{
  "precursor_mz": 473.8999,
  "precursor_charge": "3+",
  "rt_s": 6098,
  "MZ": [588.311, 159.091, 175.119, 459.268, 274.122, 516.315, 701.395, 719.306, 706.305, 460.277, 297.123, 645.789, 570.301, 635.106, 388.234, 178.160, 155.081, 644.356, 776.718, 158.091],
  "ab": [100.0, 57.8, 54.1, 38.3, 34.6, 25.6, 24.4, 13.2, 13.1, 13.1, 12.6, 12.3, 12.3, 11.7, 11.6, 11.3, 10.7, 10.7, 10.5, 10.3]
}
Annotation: y5 588.311, immonium W 159.091, y1 175.119, y4 459.268, b2 274.122, y6 701.395, b5 719.306, y5-H2O 570.301, y3 388.234, y1-NH3 158.091
Match: LC[Carbamidomethyl]MQWLEANVR, probability 99%
Modified residues: carbamidomethylation on C2 | Molecular formula: C61H98N18O17S2 | Monoisotopic mass: 1418.6799 Da | Share of listed intensity explained: 73% | Cleavages seen: 6 of 10 | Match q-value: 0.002

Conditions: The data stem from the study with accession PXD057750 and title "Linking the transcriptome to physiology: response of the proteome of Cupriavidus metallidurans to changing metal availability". The sample comes from Cupriavidus metallidurans CH34. Protease for the digest: trypsin. Data were collected with HCD fragmentation on Orbitrap Exploris 480.